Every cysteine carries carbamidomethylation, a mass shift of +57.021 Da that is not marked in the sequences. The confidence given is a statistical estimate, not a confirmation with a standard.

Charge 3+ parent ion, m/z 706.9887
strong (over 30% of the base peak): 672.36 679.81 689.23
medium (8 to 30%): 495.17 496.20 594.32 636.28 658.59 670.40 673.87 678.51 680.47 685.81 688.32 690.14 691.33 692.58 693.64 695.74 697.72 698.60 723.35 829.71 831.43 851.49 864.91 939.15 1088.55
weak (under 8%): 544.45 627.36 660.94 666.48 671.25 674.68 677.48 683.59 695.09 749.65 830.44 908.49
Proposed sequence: QDM[+15.9949]ACLLKEYQEVM[+15.9949]NSK
Match probability: 99%
Error: +0.5 ppm; Matched intensity: 19%; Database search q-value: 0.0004; Precursor neutral mass: 2117.944 Da; Order not shown by the fragments: Q1-M3, K8-Y10, M14-K17
Peak identities: 495.17 is y4; 594.32 is y5; 723.35 is y6; 851.49 is y7; 636.28 is y10^2; 749.65 is y12^2; 829.71 is y13^2; 864.91 is y14^2; 627.36 is y10-H2O^2; 830.44 is b7-H2O; 831.43 is b7-NH3; 544.45 is b9-H2O^2

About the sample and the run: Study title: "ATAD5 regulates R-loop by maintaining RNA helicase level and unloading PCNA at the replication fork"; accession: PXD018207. The sample was sourced from Homo sapiens. HEK293T nuclear extracts, Strep-Tactin pull-down of Strep-tagII-ATAD5, desthiobiotin elution, SDS-PAGE, in-gel trypsin digestion; EASY-nLC 1200 with PepMap C18 column, Orbitrap Fusion Lumos MS/MS. Experimental condition: strain: HEK293T; material: nuclear extract; extract: Strep-Tactin pull-down. The proteins underwent trypsin digestion. These are CID spectra acquired on Orbitrap Fusion Lumos. The fragment scans are low resolution (about ±0.5 m/z).